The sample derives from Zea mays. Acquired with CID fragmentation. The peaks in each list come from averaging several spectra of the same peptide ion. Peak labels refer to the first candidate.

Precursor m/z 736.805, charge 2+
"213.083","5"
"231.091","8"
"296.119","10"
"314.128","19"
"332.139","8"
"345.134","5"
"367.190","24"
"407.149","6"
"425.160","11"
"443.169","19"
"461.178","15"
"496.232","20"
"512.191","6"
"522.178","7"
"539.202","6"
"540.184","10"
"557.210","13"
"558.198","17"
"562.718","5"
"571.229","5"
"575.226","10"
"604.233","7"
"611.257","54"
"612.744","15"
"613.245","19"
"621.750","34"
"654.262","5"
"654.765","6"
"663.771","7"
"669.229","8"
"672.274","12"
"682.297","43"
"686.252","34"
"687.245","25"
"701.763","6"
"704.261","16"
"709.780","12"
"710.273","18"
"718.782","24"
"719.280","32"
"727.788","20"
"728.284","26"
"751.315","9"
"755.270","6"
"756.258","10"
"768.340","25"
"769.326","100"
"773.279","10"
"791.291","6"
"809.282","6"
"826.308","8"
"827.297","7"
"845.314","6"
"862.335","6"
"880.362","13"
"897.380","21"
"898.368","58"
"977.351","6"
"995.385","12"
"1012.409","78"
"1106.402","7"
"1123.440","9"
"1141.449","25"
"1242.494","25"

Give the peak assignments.
- y3, 367.190
- y4, 496.232
- y5, 611.257
- y6, 682.297
- y7, 769.326
- y8, 898.368
- y9, 1012.409
- y10, 1141.449
- y10(2+), 571.229
- y11, 1242.494
- y11(2+), 621.750
- y12(2+), 672.274
- b2, 231.091
- b3, 332.139
- b4, 461.178
- b5, 575.226
- b6, 704.261
- b7, 791.291
- b8, 862.335
- b9, 977.351
- b10, 1106.402
- y7-H2O, 751.315
- y8-H2O, 880.362
- y9-NH3, 995.385
- y10-H2O, 1123.440
- y10-NH3(2+), 562.718
- y11-H2O(2+), 612.744
- y11-NH3(2+), 613.245
- y12-NH3(2+), 663.771
- b2-H2O, 213.083
- b3-H2O, 314.128
- b4-H2O, 443.169
- b5-H2O, 557.210
- b5-NH3, 558.198
- b6-H2O, 686.252
- b6-NH3, 687.245
- b7-H2O, 773.279
- b8-NH3, 845.314
- p-H2O(2+), 727.788
- p-NH3(2+), 728.284
- internal TEN, 345.134

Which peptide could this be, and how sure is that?
ETTENESAN[+0.9840]EGYK
Posterior probability: 0.99

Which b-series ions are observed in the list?
b2, b3, b4, b5, b6, b7, b8, b9 and b10.